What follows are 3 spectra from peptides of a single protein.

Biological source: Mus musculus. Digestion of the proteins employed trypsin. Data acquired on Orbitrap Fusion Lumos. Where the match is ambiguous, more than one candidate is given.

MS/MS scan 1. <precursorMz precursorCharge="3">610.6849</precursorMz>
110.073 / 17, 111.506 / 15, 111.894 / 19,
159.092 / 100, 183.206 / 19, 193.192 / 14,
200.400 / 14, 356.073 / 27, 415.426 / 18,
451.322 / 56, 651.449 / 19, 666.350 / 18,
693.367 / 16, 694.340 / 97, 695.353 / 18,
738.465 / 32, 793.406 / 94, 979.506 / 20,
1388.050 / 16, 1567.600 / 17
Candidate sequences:
  [+304.2071]-EMEVWISSLK[+304.2071] (99%)
Identified fragments:
110.073 / 17 [unknown], 111.506 / 15 [unknown], 111.894 / 19 [unknown],
159.092 / 100 [immonium W], 183.206 / 19 [unknown], 193.192 / 14 [unknown],
200.400 / 14 [unknown], 356.073 / 27 [unknown], 415.426 / 18 [unknown],
451.322 / 56 [y(1)], 651.449 / 19 [y(3)], 666.350 / 18 [a(3)],
693.367 / 16 [unknown], 694.340 / 97 [b(3)], 695.353 / 18 [unknown],
738.465 / 32 [y(4)], 793.406 / 94 [b(4)], 979.506 / 20 [b(5)],
1388.050 / 16 [unknown], 1567.600 / 17 [unknown]

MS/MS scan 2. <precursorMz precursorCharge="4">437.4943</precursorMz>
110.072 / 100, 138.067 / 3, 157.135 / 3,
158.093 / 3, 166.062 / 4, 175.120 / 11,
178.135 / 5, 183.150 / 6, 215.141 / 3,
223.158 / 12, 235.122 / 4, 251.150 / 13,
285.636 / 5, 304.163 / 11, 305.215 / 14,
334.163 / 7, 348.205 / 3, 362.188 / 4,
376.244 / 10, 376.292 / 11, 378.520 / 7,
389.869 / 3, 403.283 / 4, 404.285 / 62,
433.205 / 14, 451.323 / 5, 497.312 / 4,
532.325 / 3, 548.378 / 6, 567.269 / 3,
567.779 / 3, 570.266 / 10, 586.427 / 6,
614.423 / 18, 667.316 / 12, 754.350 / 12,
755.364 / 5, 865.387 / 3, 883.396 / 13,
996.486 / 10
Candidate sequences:
  [+304.2071]-VPLHLESPHEER (99%)
Identified fragments:
110.072 / 100 [immonium H], 138.067 / 3 [unknown], 157.135 / 3 [unknown],
158.093 / 3 [y(1)-NH3], 166.062 / 4 [unknown], 175.120 / 11 [y(1)],
178.135 / 5 [unknown], 183.150 / 6 [unknown], 215.141 / 3 [unknown],
223.158 / 12 [internal LH-CO], 235.122 / 4 [internal PH], 251.150 / 13 [internal LH],
285.636 / 5 [y(4)++], 304.163 / 11 [y(2)], 305.215 / 14 [whole tag],
334.163 / 7 [y(5)++], 348.205 / 3 [internal PLH], 362.188 / 4 [unknown],
376.244 / 10 [b(4)++], 376.292 / 11 [a(1)], 378.520 / 7 [y(9)+++],
389.869 / 3 [unknown], 403.283 / 4 [unknown], 404.285 / 62 [b(1)],
433.205 / 14 [y(3)], 451.323 / 5 [unknown], 497.312 / 4 [b(6)++],
532.325 / 3 [unknown], 548.378 / 6 [unknown], 567.269 / 3 [y(9)++],
567.779 / 3 [unknown], 570.266 / 10 [y(4)], 586.427 / 6 [a(3)],
614.423 / 18 [b(3)], 667.316 / 12 [y(5)], 754.350 / 12 [y(6)],
755.364 / 5 [unknown], 865.387 / 3 [y(7)-H2O], 883.396 / 13 [y(7)],
996.486 / 10 [y(8)]

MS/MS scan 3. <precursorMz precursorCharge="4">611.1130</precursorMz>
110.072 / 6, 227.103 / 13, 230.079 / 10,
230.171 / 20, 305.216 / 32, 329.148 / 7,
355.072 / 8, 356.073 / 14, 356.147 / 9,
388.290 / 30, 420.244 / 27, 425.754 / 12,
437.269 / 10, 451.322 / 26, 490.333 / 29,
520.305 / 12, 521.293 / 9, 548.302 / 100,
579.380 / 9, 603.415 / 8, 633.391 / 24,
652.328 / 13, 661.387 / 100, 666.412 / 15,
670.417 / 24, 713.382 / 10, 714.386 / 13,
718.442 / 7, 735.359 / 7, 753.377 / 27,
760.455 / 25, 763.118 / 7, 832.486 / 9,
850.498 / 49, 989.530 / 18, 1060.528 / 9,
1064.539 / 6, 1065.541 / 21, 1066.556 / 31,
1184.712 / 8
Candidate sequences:
  [+304.2071]-DQLVNDIGK[+304.2071]PSSQK[+304.2071] (99%)
Identified fragments:
110.072 / 6 [unknown], 227.103 / 13 [unknown], 230.079 / 10 [internal ND],
230.171 / 20 [unknown], 305.216 / 32 [whole tag], 329.148 / 7 [internal VND],
355.072 / 8 [unknown], 356.073 / 14 [unknown], 356.147 / 9 [unknown],
388.290 / 30 [unknown], 420.244 / 27 [b(1)], 425.754 / 12 [y(5)++],
437.269 / 10 [unknown], 451.322 / 26 [y(1)], 490.333 / 29 [internal GK[+304.2071]],
520.305 / 12 [a(2)], 521.293 / 9 [unknown], 548.302 / 100 [b(2)],
579.380 / 9 [y(2)], 603.415 / 8 [internal IGK[+304.2071]], 633.391 / 24 [a(3)],
652.328 / 13 [unknown], 661.387 / 100 [b(3)], 666.412 / 15 [y(3)],
670.417 / 24 [y(7)++], 713.382 / 10 [unknown], 714.386 / 13 [unknown],
718.442 / 7 [y(8)-NH3++], 735.359 / 7 [unknown], 753.377 / 27 [unknown],
760.455 / 25 [b(4)], 763.118 / 7 [unknown], 832.486 / 9 [y(5)-H2O],
850.498 / 49 [y(5)], 989.530 / 18 [b(6)], 1060.528 / 9 [unknown],
1064.539 / 6 [unknown], 1065.541 / 21 [unknown], 1066.556 / 31 [unknown],
1184.712 / 8 [unknown]

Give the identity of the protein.
Diacylglycerol kinase eta (Dgkh, D3YXJ0).

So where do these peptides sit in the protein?
EMEVWISSLK (142-151), DQLVNDIGKPSSQK (594-607), VPLHLESPHEER (1061-1072).

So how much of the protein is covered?
36 of the 1211 residues, or 3%.